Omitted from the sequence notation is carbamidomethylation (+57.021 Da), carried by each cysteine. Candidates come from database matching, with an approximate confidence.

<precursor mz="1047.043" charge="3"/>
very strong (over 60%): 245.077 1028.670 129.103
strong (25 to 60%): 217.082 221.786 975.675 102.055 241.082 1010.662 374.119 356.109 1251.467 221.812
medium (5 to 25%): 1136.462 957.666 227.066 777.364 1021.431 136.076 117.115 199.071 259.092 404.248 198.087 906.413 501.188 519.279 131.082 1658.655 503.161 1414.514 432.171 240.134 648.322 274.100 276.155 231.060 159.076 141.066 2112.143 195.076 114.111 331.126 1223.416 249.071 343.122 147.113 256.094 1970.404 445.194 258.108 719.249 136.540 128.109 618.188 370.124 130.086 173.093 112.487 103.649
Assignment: GTGDTSSEEDEDEEEDYDDDEEEDKEK, 0.99
Intensity explained: 41%; Bond coverage: 14 of 26; Protein: Transcription initiation factor IIA subunit 1 (GTF2A1, P52655); Organism: Homo sapiens; Measured neutral mass: 3138.107 Da; Order taken from the database: G1-T2, G3-D4, S6-D12, E13-Y17
Annotation: 102.06 is immonium E | 129.10 is y1-H2O | 130.09 is y1-NH3 | 131.08 is a2 | 136.08 is immonium Y | 141.07 is b2-H2O | 147.11 is y1 | 159.08 is b2 | 198.09 is b3-H2O | 276.16 is y2 | 331.13 is b4 | 356.11 is internal EED-H2O | 374.12 is internal EED | 404.25 is y3 | 432.17 is b5 | 445.19 is y7-NH3++ | 501.19 is b6-H2O | 503.16 is internal EEDE | 519.28 is y4 | 648.32 is y5 | 777.36 is y6 | 906.41 is y7 | 1021.43 is y8 | 1136.46 is y9 | 1223.42 is b12 | 1251.47 is y10

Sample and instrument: The sample was obtained from Homo sapiens. Experimental condition: material: kidney tissue; method: LC-MS/MS, Q Exactive HF. Precursor fragmentation: HCD.